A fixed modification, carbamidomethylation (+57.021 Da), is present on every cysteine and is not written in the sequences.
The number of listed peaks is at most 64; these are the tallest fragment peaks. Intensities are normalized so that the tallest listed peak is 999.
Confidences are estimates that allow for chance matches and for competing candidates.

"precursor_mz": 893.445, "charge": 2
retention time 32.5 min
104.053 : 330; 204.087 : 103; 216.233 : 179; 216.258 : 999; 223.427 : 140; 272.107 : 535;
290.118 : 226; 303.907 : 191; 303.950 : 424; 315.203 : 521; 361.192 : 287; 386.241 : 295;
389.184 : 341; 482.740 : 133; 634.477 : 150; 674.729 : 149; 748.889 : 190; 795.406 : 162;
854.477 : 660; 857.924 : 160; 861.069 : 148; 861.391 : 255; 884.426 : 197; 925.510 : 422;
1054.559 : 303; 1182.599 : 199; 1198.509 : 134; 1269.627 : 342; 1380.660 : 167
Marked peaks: imm(M) at 104.053; b3-H2O+ at 272.107; b3+ at 290.118; y3+ at 315.203; a4+ at 361.192; y4+ at 386.241; b4+ at 389.184; y14++ at 748.889; y8+ at 854.477; y16++ at 857.924; b8+ at 861.391; prec-H2O++ at 884.426; y9+ at 925.510; y10+ at 1054.559; y11+ at 1182.599; y12+ at 1269.627; y13-NH3+ at 1380.660
Leading candidate: ASMVQSQEAPKQDAPAK
Confidence in the match: 99%
Other possibilities: none in contention
Calculated monoisotopic mass: 1784.8727 Da
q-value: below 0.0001
Protein match: Ribosome-binding protein 1 (Rrbp1, Q99PL5)
Precursor neutral mass: 1784.875 Da
Residues the ladder does not order: S2-M3, P10-D13, P15-K17

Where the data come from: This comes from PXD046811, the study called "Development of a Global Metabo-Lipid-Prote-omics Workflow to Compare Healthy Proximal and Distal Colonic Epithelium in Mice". Organism of origin: Mus musculus. Sample details: genotype: wild type; health: healthy. Digestion was done with trypsin. Acquisition details: instrument Q Exactive HF-X, fragmentation HCD.